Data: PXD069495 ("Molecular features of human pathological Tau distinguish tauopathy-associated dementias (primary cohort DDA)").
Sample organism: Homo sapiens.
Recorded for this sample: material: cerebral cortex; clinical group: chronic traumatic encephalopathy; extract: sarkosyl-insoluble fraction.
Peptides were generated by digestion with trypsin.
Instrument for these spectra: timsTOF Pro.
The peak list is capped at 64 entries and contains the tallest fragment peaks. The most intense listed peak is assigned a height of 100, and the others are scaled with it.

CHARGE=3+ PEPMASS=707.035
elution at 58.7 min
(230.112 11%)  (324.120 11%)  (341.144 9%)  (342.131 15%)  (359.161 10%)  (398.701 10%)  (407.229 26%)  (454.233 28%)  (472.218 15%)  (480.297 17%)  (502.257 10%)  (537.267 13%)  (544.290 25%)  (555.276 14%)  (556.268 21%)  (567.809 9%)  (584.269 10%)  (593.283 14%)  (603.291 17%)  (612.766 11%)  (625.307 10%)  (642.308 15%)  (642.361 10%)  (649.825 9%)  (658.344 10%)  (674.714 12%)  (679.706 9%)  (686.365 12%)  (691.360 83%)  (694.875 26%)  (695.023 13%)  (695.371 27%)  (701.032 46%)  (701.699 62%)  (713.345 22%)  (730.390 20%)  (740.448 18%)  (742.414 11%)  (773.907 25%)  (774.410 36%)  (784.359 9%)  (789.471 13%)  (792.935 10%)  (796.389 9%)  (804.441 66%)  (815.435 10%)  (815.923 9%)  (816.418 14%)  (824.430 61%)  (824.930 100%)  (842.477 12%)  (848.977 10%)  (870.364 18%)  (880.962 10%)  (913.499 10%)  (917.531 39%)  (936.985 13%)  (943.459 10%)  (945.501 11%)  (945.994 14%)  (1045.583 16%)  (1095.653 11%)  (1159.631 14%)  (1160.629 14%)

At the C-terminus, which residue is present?
K, lysine.

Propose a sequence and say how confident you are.
QTEITSATQNQLLFHM[+15.9949]LK (99%)

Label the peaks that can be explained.
ion	m/z
b2	230.112
b3-H2O	341.144
b3-NH3	342.131
b3	359.161
y3	407.229
b4-H2O	454.233
int(TQNQ)	472.218
y4-CH4SO	480.297
y4	544.290
b5-H2O	555.276
b5-NH3	556.268
b6-H2O	642.308
y11-NH3++	686.365
y5	691.360
y11++	694.875
y11++ 13C	695.371
precursor-H2O+++	701.032
b7-H2O	713.345
y12++	730.390
y6-CH4SO	740.448
y13++	773.907
y13++ 13C	774.410
y6	804.441
y14-H2O++	815.435
y14-NH3++	815.923
y14-NH3++ 13C	816.418
y14++	824.430
y14++ 13C	824.930
y15-CH4SO++	848.977
y15++	880.962
y16-CH4SO++	913.499
y7	917.531
y16-NH3++	936.985
y16++	945.501
y8	1045.583
y9	1159.631
y9 13C	1160.629

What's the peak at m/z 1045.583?
What appears at m/z 1045.583 is y8, namely the last 8 residues (QLLFHMLK), charge 1+.

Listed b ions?
b2 and b3.